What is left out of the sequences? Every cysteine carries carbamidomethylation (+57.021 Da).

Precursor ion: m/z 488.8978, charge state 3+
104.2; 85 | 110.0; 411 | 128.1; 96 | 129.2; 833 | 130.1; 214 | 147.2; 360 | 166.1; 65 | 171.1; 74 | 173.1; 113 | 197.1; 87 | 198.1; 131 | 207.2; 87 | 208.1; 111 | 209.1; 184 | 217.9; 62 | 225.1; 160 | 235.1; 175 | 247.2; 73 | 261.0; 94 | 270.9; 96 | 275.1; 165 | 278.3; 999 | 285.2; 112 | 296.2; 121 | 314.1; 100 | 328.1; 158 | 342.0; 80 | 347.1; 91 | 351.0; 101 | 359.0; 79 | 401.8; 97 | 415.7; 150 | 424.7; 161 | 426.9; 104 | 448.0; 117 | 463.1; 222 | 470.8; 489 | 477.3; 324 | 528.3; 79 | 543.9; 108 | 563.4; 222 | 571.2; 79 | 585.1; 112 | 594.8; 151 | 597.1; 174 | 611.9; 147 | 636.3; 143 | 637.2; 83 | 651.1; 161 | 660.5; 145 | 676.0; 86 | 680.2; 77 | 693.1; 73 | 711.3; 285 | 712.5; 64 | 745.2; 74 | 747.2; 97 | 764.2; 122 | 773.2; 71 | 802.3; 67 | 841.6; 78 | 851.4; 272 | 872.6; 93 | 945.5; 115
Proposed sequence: KNPHHSQWGDMK
Est. probability: 99%
PTMs: none | Molecular formula: C63H93N21O18S | Intensity explained: 37% | Precursor neutral mass: 1463.672 Da | Residues whose order the peaks leave open: K1-N2, S6-Q7, W8-D10
Matched peaks:
- y1+, 147.2
- y2+, 278.3
- y5+, 636.3
- y7+, 851.4
- y9++, 563.4
- y10++, 611.9
- b4+, 477.3
- y1-H2O+, 129.2
- immonium M, 104.2
- immonium H, 110.0

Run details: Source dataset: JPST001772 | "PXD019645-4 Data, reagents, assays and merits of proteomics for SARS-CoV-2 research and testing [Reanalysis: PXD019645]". Proteolysis was carried out with trypsin. Measurements were performed with Orbitrap Fusion Lumos as the instrument. Low-resolution MS/MS; allow 0.5 m/z on fragment masses.